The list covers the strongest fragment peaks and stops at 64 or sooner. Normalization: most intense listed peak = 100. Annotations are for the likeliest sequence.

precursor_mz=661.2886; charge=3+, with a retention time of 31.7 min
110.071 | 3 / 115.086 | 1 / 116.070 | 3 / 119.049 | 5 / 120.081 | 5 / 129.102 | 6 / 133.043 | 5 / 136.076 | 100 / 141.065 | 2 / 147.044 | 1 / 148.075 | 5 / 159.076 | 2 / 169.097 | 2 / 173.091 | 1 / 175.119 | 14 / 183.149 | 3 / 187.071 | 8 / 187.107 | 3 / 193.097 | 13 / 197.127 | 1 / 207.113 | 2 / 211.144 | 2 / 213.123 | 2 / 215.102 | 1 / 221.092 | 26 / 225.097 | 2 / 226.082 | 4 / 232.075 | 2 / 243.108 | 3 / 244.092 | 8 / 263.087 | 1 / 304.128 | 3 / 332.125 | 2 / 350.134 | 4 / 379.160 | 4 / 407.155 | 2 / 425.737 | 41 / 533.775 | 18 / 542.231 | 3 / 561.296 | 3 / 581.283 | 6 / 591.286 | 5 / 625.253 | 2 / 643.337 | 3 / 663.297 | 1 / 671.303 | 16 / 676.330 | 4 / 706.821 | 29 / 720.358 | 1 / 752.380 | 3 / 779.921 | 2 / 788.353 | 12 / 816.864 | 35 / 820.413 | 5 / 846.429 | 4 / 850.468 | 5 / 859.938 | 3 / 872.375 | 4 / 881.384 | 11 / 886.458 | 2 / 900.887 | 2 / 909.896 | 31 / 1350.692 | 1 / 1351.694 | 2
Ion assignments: 175.119 = y1; 581.283 = y4; 850.468 = y6; 425.737 = y6++; 533.775 = y8++; 591.286 = y9++; 671.303 = y10++; 706.821 = y11++; 788.353 = y12++; 816.864 = y13++; 881.384 = y14++; 909.896 = y15++; 221.092 = b2; 350.134 = b3; 407.155 = b4; 720.358 = y5-NH3; 872.375 = y14-H2O++; 900.887 = y15-H2O++; 332.125 = b3-H2O; 193.097 = a2; 379.160 = a4; 159.076 = internal-GE-CO; 187.071 = internal-GE; 226.082 = internal-GEG-H2O; 232.075 = internal-AC[Carbamidomethyl]; 244.092 = internal-GEG; 133.043 = C(cam) immonium; 136.076 = Y immonium
Call: YGEGYAC[Carbamidomethyl]DTDLRGWYR, 0.99
PTMs: carbamidomethylation on C7 | Mass error: +0.8 ppm | Bonds covered: 11 of 15 | Protein: Uromodulin (UMOD, P07911) | Measured neutral mass: 1980.844 Da

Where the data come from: Biological source: Homo sapiens. Sample details: material: urine; clinical group: healthy; extract: protein fraction (ultrafiltration retentate, digested); fraction: fraction 6; method: LC-MS/MS, Q Exactive. Ions fragmented via HCD.